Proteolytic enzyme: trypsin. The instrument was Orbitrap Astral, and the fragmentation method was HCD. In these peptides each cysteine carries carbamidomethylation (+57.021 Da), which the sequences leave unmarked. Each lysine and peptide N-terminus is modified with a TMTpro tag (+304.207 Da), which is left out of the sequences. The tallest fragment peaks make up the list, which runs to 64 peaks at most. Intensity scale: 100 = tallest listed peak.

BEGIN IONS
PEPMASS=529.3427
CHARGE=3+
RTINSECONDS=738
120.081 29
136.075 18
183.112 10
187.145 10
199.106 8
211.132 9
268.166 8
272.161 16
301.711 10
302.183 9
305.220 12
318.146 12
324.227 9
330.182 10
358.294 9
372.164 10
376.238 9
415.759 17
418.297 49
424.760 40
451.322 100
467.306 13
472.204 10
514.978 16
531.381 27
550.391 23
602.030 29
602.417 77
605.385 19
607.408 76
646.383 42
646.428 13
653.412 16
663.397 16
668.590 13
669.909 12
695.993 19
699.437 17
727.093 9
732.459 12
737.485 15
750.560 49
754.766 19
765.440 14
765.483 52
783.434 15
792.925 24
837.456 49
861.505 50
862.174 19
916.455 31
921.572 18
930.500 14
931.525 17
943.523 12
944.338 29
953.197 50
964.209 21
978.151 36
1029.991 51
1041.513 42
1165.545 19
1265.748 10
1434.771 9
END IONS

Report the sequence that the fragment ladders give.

Converting the precursor at m/z 529.3427 (3+) to neutral mass gives 1585.006 Da.

The y ions, taken from the C-terminus, build up from water plus a proton (19.018):
y1 451.322: +432.304 = K(+304.21)
y2 550.391: +99.069 = V
y3 607.408: +57.017 = G
Gap from the last y ion to MH+: 978.61 = an unread stretch

b ladder, read from the N-terminal end, beginning with a proton (1.007):
b1 418.297: +417.290 = L/I with the terminal +304.21
b2 531.381: +113.084 = L/I
b3 602.417: +71.036 = A
b4 765.483: +163.066 = Y

The complement of y 607.408 lies 214.13 from b 765.483: a gap consistent with L/I + T

From these steps alone: LLAY(214.13 Da)GVK. L is written for L/I.

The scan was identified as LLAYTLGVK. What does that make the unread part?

TL weighs 214.132, for the gap of 214.13.
The whole peptide comes to 1585.010 Da, against 1585.006 measured.

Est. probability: 99%
Identified fragments:
136.075,imm. Y
272.161,TLG internal
418.297,b1
451.322,y1
531.381,b2
550.391,y2
602.417,b3
607.408,y3
737.485,a4
765.483,b4